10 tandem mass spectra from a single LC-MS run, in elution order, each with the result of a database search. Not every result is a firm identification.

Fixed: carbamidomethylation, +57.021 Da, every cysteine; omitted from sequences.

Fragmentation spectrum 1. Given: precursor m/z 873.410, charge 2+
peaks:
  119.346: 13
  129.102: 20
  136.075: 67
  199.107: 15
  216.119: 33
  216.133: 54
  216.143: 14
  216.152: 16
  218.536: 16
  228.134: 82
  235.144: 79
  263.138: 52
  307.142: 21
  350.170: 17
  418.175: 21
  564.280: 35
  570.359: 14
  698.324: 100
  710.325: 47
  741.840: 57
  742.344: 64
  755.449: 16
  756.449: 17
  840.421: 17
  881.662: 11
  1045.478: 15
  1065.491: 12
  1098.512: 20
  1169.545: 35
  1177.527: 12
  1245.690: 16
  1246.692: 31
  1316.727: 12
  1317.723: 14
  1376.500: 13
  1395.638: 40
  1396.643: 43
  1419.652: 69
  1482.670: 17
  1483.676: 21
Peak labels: y1-H2O+ 129.102, immonium Y 136.075, a2+ 235.144, b2+ 263.138, y2+ 307.142, b3+ 350.170, y3-H2O+ 418.175, y4+ 564.280, y11++ 698.324, y12++ 741.840, y12++ M+1 742.344, y6+ 840.421, y8+ 1098.512, y9+ 1169.545, y11+ 1395.638, y11+ M+1 1396.643, y12+ 1482.670, y12+ M+1 1483.676
Likeliest peptide: YVSPEAEEYLKECK as its M+1 isotope [very strong, 99%]
PTMs: only the fixed ones
Formula: C77H117N17O27S
Precursor neutral mass: 1744.805 Da (M+1 peak)

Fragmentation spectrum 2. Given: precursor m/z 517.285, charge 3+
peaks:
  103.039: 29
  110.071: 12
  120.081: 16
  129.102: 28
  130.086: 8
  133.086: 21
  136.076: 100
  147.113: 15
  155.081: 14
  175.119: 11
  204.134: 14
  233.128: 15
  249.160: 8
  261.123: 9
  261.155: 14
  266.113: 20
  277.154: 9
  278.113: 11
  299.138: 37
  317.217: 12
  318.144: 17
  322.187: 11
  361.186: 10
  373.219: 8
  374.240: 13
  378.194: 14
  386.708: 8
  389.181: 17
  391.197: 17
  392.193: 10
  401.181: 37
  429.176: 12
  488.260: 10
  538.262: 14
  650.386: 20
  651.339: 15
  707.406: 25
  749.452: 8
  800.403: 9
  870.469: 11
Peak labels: immonium H 110.071, y1-H2O+ 129.102, y1-NH3+ 130.086, immonium Y 136.076, y1+ 147.113, y2+ 261.155, y3+ 374.240, b7-H2O++ 392.193, y5+ 650.386, y6+ 749.452
Likeliest peptide: TKHGYN(deam)VVYLLNK [moderate, 65%]; or TKHGYNVVYLLNK as its M+1 isotope [very weak, 10%]
The extra dalton could be deamidation or an isotope peak.
Precursor neutral mass: 1548.833 Da

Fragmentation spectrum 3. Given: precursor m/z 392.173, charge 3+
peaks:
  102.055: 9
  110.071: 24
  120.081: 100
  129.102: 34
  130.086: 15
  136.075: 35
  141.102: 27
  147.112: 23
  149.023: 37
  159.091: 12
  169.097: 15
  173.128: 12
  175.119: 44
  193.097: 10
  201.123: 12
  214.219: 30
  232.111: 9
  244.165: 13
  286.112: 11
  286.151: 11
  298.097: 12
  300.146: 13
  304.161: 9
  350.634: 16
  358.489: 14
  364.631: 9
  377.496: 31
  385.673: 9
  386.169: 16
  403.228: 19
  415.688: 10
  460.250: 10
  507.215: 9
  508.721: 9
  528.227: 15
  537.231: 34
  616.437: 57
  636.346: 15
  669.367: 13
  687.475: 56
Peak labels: immonium E 102.055, immonium F 120.081, y1+ 175.119, y2-H2O+ 286.151, y2+ 304.161, y9+++ 358.489, p-H2O+++ 386.169, y3+ 403.228, y6++ 415.688, y8++ 508.721, y9-H2O++ 528.227, y9++ 537.231
Likeliest peptide: TGADFLEVER + a calcium ion in place of two protons (+37.947 Da) (site open) [strong, 90%]
Precursor neutral mass: 1173.497 Da

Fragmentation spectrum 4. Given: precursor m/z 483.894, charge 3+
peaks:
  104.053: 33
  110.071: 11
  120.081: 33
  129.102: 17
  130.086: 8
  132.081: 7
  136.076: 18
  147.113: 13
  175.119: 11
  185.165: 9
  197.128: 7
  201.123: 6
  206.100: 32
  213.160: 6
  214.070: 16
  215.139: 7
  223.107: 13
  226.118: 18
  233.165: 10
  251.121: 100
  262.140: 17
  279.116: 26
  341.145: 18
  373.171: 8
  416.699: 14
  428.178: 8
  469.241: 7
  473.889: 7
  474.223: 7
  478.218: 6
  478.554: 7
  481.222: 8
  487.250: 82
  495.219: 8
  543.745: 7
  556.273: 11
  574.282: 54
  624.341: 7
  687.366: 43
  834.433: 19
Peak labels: immonium Y 136.076, y1+ 175.119, a2+ 223.107, p-NH3+++ 478.218, p-NH3+++ M+1 478.554, y8++ 495.219, y9++ 543.745
Likeliest peptide: SYIPYVVEQTGR with a calcium ion in place of two protons (+37.947 Da) (unlocalised) [very weak, 30%]; or TVNATGSSAAPGSSDK [very weak, 15%]
The evidence is split between these peptides.
Precursor neutral mass: 1448.660 Da

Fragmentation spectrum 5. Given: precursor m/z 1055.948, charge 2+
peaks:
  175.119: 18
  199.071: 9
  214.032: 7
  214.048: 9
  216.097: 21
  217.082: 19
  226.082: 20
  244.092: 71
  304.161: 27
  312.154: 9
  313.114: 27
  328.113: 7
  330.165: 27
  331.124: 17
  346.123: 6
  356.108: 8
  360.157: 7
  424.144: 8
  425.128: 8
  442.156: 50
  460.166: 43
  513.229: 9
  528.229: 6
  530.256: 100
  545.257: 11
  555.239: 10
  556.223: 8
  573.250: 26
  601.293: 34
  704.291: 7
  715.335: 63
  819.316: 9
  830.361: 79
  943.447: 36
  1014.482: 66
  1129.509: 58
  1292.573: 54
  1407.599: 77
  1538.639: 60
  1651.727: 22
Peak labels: no assignments
Likeliest peptide: not identified
Precursor neutral mass: 2109.881 Da

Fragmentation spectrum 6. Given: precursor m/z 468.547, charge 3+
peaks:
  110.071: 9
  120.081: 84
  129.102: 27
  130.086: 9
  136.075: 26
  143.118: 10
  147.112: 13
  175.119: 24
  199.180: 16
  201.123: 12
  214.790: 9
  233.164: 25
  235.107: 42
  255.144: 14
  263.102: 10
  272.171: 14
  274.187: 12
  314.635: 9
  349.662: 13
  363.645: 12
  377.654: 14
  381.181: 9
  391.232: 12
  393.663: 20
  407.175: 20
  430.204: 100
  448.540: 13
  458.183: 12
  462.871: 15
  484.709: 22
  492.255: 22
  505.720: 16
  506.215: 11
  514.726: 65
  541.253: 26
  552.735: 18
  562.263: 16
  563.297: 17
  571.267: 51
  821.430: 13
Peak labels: immonium F 120.081, immonium Y 136.075, y1+ 175.119, a2+ 235.107, y2-NH3+ 255.144, b2+ 263.102, y2+ 272.171, y10+++ 381.181, y11+++ 430.204, y8++ 458.183, p-NH3+++ 462.871, y4+ 492.255, y9-H2O++ 505.720, y9-NH3++ 506.215, y9++ 514.726, y10-H2O++ 562.263, y5+ 563.297, y10++ 571.267
Likeliest peptide: DFILEGQAGYPR + a calcium ion in place of two protons (+37.947 Da) (site open) [strong, 90%]
Precursor neutral mass: 1402.619 Da

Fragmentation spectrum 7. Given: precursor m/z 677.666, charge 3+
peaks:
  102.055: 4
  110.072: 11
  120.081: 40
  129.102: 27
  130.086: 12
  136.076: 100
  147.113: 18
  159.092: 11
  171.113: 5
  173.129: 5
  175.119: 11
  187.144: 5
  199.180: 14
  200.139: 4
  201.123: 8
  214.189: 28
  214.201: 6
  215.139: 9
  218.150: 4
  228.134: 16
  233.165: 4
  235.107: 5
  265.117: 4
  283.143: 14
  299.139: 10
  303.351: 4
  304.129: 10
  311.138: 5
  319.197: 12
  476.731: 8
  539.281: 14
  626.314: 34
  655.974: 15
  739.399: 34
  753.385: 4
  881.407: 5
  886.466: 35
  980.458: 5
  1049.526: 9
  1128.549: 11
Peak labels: immonium E 102.055, immonium F 120.081, y1-H2O+ 129.102, y1-NH3+ 130.086, immonium Y 136.076, y1+ 147.113, a2+ 187.144, y2-H2O+ 200.139, y2-NH3+ 201.123, b2+ 215.139, y2+ 218.150, internal YT 265.117, internal YF-CO 283.143, internal YF 311.138, y3+ 319.197, y5+ 539.281, y6+ 626.314, y7+ 739.399, y8+ 886.466, y9+ 1049.526
Likeliest peptide: LTKEQ(deam)AM(ox)YYFLSGYTAK [moderate, 70%]; or LTKEQAM(ox)YYFLSGYTAK as its M+1 isotope [very weak, 15%]
The extra dalton could be deamidation or an isotope peak.
Precursor neutral mass: 2029.976 Da

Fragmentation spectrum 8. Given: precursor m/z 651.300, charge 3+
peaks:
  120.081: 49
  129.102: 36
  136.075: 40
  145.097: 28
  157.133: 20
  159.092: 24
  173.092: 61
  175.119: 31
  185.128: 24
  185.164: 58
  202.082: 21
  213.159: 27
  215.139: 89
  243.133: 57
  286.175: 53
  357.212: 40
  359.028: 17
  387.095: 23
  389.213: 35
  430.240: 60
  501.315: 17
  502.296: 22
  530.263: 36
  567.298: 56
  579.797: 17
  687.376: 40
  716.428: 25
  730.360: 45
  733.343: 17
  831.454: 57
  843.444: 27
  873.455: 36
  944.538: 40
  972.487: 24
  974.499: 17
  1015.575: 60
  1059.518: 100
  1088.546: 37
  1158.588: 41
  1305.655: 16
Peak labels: no assignments
Likeliest peptide: unidentified
Precursor neutral mass: 1950.878 Da

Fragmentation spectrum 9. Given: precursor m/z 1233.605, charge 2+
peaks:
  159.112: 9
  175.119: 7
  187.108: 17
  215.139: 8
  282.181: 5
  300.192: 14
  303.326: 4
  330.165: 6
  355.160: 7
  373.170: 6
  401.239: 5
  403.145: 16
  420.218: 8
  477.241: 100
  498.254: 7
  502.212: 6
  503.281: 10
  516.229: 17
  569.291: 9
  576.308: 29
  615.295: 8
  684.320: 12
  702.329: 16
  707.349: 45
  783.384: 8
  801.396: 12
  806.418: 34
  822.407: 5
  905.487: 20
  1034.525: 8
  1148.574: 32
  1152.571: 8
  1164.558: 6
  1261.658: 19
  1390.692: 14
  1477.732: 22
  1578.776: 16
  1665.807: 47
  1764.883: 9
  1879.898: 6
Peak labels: no assignments
Likeliest peptide: not identified
Precursor neutral mass: 2465.195 Da

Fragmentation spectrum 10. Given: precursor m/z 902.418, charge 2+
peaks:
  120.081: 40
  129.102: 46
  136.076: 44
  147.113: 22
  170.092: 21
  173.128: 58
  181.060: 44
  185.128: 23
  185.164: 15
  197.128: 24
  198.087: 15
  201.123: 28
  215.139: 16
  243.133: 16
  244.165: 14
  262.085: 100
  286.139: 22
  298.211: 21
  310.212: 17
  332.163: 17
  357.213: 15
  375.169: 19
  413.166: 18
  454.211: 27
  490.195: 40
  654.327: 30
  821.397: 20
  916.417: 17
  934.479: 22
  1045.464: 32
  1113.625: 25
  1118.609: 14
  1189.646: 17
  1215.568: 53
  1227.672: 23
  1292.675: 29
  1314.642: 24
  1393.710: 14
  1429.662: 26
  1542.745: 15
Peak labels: no assignments
Likeliest peptide: unknown
Precursor neutral mass: 1802.821 Da

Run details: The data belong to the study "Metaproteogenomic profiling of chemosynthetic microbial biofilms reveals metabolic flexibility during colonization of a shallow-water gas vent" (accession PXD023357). Recorded for this sample: organism: microbial mat metagenome (Epsilon- and Gammaproteobacteria); material: filamentous microbial biofilm; setting: shallow-water marine gas vent, about 3 m depth; extract: total protein, Laemmli buffer and urea, in-gel trypsin digest; method: label-free nanoLC-MS/MS, C18, Q Exactive HF, data-dependent acquisition. The enzyme used for digestion was trypsin.